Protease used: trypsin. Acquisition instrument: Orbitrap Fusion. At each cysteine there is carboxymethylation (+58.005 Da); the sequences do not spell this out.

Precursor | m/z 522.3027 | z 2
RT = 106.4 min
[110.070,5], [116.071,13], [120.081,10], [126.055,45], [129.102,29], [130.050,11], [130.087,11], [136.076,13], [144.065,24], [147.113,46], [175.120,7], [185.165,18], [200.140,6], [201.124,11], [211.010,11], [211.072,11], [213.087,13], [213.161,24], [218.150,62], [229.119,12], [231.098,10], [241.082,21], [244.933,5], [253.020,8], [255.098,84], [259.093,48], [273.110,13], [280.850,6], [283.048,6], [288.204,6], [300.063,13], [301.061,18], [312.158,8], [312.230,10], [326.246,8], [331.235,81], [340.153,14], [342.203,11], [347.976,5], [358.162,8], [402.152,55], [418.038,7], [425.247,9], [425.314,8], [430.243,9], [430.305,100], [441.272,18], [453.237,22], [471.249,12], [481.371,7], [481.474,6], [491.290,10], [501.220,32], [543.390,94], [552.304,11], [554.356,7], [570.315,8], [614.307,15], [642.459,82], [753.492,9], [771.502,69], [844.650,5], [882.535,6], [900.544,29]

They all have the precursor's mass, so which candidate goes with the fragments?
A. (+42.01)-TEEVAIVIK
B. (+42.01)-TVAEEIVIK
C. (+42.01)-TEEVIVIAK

C

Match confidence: confident
Annotation:
116.07,a1
129.10,y1-H2O
130.09,y1-NH3
144.07,b1
147.11,y1
185.17,int(VI-CO)
200.14,y2-H2O
201.12,y2-NH3
213.16,int(VI)
218.15,y2
229.12,int(EV)
231.10,int(EE-CO)
241.08,int(EE-H2O)
255.10,b2-H2O
259.09,int(EE)
273.11,b2
312.23,int(VIV)
326.25,int(IVI)
331.24,y3
340.15,int(EEV-H2O)
342.20,int(EVI)
358.16,int(EEV)
402.15,b3
425.31,int(VIVI)
430.31,y4
441.27,int(EVIV)
471.25,int(EEVI)
501.22,b4
543.39,y5
614.31,b5
642.46,y6
753.49,y7-H2O
771.50,y7
882.54,y8-H2O
900.54,y8